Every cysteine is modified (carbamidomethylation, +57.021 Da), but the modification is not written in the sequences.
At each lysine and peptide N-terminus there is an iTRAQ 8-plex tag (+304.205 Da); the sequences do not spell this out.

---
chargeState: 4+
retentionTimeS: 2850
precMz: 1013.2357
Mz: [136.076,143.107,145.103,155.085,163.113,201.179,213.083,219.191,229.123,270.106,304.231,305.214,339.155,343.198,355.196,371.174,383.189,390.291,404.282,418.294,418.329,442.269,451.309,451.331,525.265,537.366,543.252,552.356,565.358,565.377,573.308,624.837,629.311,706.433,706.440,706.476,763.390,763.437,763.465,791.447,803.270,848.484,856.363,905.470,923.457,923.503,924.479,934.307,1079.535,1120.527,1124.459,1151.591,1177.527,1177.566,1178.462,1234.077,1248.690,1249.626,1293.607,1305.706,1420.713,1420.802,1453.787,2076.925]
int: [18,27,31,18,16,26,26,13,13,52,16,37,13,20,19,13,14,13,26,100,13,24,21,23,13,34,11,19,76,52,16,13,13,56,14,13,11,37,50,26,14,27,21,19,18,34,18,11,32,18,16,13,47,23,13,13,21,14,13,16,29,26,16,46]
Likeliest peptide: LFPEGLDQTDMHGDSEYNIMFGPDICGPGTK (99%)
Molecular formula: C163[13C]14H269N43[15N]2O57S3; Theoretical neutral mass: 4048.9106 Da; Bond coverage: 17 of 30; Source protein: Calreticulin (CALR, A0ABI8ARZ6); Location: 112-142; Species: Felis catus; Neutral mass: 4048.914 Da; Order not shown by the fragments: P3-E4, L6-T9, M11-E16, M20-G22, D24-I25, P28-G29
Fragment matches: 451.309 y1, 552.356 y2, 706.440 y4, 763.465 y5, 923.503 y6, 1151.591 y8, 624.837 y9(2+), 418.294 b1, 565.358 b2, 791.447 b4, 848.484 b5, 1305.706 b9, 1420.713 b10, 2076.925 b16, 1120.527 b17(2+), 1177.527 b18(2+), 1234.077 b19(2+), 905.470 y6-H2O, 537.366 a2, 270.106 internal GPD, 383.189 internal GPDI, 136.076 immonium Y, 305.214 whole tag

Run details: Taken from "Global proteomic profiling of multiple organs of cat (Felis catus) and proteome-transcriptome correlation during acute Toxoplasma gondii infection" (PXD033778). The sample comes from Felis catus. Conditions of this sample: time: 7 days post-infection. Protein cleavage by trypsin. MS instrument: TripleTOF 5600.